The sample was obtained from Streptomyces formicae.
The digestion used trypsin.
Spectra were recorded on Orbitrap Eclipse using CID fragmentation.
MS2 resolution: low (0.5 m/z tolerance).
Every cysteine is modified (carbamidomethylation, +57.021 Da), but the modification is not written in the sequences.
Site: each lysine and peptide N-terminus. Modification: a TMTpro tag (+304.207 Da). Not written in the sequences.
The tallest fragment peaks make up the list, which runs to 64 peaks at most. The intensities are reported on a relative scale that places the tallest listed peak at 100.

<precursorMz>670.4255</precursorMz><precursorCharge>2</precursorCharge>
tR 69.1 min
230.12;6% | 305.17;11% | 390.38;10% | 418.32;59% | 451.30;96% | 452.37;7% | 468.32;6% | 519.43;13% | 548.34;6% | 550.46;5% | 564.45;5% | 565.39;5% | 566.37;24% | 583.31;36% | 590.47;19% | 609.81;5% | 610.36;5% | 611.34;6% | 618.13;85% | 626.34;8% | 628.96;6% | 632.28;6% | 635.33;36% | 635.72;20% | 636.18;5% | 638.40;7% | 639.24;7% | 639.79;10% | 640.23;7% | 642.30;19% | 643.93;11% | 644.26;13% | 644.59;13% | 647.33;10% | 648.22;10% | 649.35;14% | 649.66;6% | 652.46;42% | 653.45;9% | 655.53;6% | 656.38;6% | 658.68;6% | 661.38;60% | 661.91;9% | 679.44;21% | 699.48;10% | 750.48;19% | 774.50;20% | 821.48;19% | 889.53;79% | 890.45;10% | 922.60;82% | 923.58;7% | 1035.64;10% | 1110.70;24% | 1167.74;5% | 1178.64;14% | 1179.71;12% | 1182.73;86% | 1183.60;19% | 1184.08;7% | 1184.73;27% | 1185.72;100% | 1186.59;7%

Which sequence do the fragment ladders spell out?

The uncharged mass of the precursor at m/z 670.4255 (2+) is 1338.836 Da.

y ladder from the C-terminus, baseline water + proton = 19.018:
y1 451.30: +432.28 = K(+304.21)
y2 566.37: +115.07 = D
y3 679.44: +113.07 = L/I
y4 750.48: +71.04 = A
y5 821.48: +71.00 = A
y6 922.60: +101.12 = T
Beyond the last y ion, up to the whole peptide (MH+): 417.24 = L/I with the terminal +304.21

From the N-terminus, the b series, with one proton (1.007) as its origin:
b1 418.32: +417.31 = L/I with the terminal +304.21
b2 519.43: +101.11 = T
b3 590.47: +71.04 = A
b5 774.50: +184.03 = a mass that would fit A + L/I, or P + S
b6 889.53: +115.03 = D
How far from the last b ion to MH+ minus water? 432.30 = K(+304.21)

It matches ITAALDK, which is 1338.837 Da by calculation. The masses do not tell L from I, so that choice is not read from the ladders.

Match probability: 0.99
Explained peaks: 451.30 [y1], 922.60 [y6], 889.53 [b6], 418.32 [b1], 566.37 [y2], 679.44 [y3], 774.50 [b5], 821.48 [y5], 590.47 [b3], 750.48 [y4], 519.43 [b2], 890.45 [b6 iso1], 390.38 [a1], 452.37 [y1 iso1], 923.58 [y6 iso1], 548.34 [y2-H2O]